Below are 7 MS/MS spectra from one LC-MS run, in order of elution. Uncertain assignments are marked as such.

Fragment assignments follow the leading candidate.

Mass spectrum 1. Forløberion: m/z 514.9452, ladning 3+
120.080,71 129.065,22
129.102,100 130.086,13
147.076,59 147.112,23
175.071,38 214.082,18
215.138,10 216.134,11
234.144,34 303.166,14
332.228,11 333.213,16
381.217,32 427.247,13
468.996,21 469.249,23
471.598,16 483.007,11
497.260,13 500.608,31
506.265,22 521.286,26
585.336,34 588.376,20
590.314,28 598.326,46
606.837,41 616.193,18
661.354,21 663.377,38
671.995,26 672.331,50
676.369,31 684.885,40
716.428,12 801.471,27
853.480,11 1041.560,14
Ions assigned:
- y1 +K, 147.112
- y2 +S, 234.144
- y3 +V, 333.213
- y6 +AAI, 588.376
- y7 +Q, 716.428
- y8 +H, 853.480
- y8(2+), 427.247
- y10 +ST, 1041.560
- y10(2+), 521.286
- y11(2+) +K(carb), 606.837
- y13(2+) +GV, 684.885
- b2 +SS, 175.071
- y1-H2O, 129.102
- y1-NH3, 130.086
- y2-H2O, 216.134
- y4-NH3(2+), 215.138
- y11-NH3(2+), 598.326
- y13-NH3(2+), 676.369
- b3-H2O, 214.082
- b7-H2O, 672.331
- a2, 147.076
Interpretation: SSGVK(carb)STHQAAIVSK [probable, 90%]
Backbone bonds with an ion: 9 of 14
Order taken from the database: G3-V4, S6-T7, A10-I12

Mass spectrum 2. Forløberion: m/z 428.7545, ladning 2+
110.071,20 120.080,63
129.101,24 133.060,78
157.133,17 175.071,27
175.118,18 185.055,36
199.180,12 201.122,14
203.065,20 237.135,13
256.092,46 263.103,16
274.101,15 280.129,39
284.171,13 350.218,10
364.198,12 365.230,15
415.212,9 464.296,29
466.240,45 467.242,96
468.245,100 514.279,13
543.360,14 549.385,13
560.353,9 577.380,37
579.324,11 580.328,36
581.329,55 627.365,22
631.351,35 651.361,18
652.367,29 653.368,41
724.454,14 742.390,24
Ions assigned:
- y1 +N, 133.060
- y2 +F, 280.129
- b3 +KVH, 365.230
- b4 +V, 464.296
- b5 +I, 577.380
- b6 +F, 724.454
- y2-NH3, 263.103
- b5-NH3, 560.353
- a5, 549.385
- int HVI, 350.218
- imm H, 110.071
- imm F, 120.080
Interpretation: KVHVIFN [probable, 90%]
Backbone bonds with an ion: 4 of 6
Cleavage: one end was not made by the enzyme
Order taken from the database: K1-H3

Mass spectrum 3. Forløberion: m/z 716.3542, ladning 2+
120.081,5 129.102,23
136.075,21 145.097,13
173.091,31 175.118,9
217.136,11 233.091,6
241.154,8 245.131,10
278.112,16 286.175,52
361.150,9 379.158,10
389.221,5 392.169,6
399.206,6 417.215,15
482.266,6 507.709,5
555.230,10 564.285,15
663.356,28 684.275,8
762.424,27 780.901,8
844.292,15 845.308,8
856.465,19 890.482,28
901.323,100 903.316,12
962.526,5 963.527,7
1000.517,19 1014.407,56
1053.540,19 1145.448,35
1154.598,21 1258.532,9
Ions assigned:
- y1 +R, 175.118
- y4 +QFN, 564.285
- y5 +V, 663.356
- y6 +V, 762.424
- y7 +Q, 890.482
- y8 +Y, 1053.540
- y9 +T, 1154.598
- b2 +YN, 278.112
- b3 +T, 379.158
- b3-H2O, 361.150
- imm F, 120.081
- imm Y, 136.075
Interpretation: YNTYQVVQFNR [secure, 99%]
Backbone bonds with an ion: 7 of 10
Cleavage: one end was not made by the enzyme
Order taken from the database: Y1-N2, Q8-N10

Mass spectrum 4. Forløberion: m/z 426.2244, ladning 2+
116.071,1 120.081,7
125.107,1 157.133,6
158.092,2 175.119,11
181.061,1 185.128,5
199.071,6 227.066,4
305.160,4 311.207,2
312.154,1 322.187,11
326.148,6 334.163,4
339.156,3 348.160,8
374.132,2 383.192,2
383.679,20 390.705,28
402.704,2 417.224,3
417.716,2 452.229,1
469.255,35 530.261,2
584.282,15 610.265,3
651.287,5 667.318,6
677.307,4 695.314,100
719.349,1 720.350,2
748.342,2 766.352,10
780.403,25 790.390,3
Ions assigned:
- y1 +R, 175.119
- y2 +F, 322.187
- y3 +F, 469.255
- y4 +D, 584.282
- y5 +T(-h2o), 667.318
- y5(2+), 334.163
- y6 +L, 780.403
- y6(2+), 390.705
- b2 +AL, 185.128
- b4 +T(-h2o)D, 383.192
- b5 +F, 530.261
- y1-NH3, 158.092
- y2-NH3, 305.160
- y3-NH3, 452.229
- a2, 157.133
- int T(-h2o)D-H2O, 181.061
- int T(-h2o)D, 199.071
- int LT(-h2o)D, 312.154
- imm F, 120.081
Interpretation: ALT(-h2o)DFFR [probable, 90%]
Backbone bonds with an ion: 6 of 6
Order taken from the database: none

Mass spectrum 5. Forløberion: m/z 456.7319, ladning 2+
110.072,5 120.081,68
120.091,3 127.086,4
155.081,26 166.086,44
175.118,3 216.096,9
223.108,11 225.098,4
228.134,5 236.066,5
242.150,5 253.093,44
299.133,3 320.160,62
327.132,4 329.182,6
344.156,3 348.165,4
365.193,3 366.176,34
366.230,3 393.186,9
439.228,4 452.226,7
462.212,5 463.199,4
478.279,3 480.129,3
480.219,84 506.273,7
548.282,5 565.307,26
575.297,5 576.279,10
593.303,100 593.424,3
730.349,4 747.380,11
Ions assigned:
- y1 +F, 166.086
- y2 +G, 223.108
- y3 +P, 320.160
- b2 +DH, 253.093
- b3 +I, 366.176
- b4 +N, 480.219
- b5 +L, 593.303
- b7 +PG, 747.380
- b3-H2O, 348.165
- b4-H2O, 462.212
- b5-H2O, 575.297
- b5-NH3, 576.279
- b7-NH3, 730.349
- a2, 225.098
- a4, 452.226
- a5, 565.307
- int PG-CO, 127.086
- int PG, 155.081
- int IN, 228.134
- int HIN, 365.193
- int HINL, 478.279
- imm H, 110.072
- imm F, 120.081
Interpretation: DHINLPGF [secure, 99%]
Backbone bonds with an ion: 6 of 7
Cleavage: one end was not made by the enzyme
Order taken from the database: D1-H2

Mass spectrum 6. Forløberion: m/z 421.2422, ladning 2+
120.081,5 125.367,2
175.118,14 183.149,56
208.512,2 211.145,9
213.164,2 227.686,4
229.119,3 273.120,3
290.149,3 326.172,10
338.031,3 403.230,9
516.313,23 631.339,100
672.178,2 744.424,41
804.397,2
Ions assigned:
- y1 +R, 175.118
- y2 +D, 290.149
- y3 +L, 403.230
- y4 +L, 516.313
- y5 +D, 631.339
- y6 +I, 744.424
- b2 +PI, 211.145
- b3 +D, 326.172
- y2-NH3, 273.120
- a2, 183.149
- int ID, 229.119
Interpretation: PIDLLDR [uncertain, 50%]; or PLDLLDR [uncertain, 50%]
Leucine and isoleucine cannot be told apart here.

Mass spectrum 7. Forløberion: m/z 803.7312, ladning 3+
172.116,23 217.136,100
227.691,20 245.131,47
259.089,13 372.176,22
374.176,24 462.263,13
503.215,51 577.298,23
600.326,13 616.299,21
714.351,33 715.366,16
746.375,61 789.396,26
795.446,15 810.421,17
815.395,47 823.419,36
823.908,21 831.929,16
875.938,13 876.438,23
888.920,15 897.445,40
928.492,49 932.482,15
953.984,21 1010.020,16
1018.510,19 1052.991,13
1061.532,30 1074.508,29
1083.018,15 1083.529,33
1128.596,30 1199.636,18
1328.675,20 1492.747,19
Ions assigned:
- y4, 462.263
- y5 +D, 577.298
- y6 +H, 714.351
- y7 +T, 815.395
- y8 +L, 928.492
- y10 +SI, 1128.596
- y11 +A, 1199.636
- y11(2+), 600.326
- y12 +E, 1328.675
- y13(2+) +Y, 746.375
- y14(2+) +K(carb), 831.929
- y15(2+) +M, 897.445
- y16(2+) +I, 953.984
- y17(2+) +E, 1018.510
- y18(2+) +E, 1083.018
- b2 +ML, 245.131
- b3 +E, 374.176
- b4 +E, 503.215
- b5 +I, 616.299
- y14-NH3(2+), 823.419
- y15-NH3(2+), 888.920
- y18-NH3(2+), 1074.508
- b13-NH3(2+), 789.396
- b18-NH3(2+), 1052.991
- a2, 217.136
- int LEE, 372.176
Interpretation: MLEEIMK(carb)YEASILTHDSSIR [probable, 90%]
Backbone bonds with an ion: 14 of 19
Order taken from the database: M1-L2, S11-I12, S17-R20

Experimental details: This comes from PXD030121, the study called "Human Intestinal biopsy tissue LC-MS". Species of origin: Homo sapiens. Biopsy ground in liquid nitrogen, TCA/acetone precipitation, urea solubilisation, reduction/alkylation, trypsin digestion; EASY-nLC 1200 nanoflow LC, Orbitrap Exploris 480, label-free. Enzyme used for proteolysis: trypsin. Spectra were recorded on Orbitrap Exploris 480 using HCD fragmentation.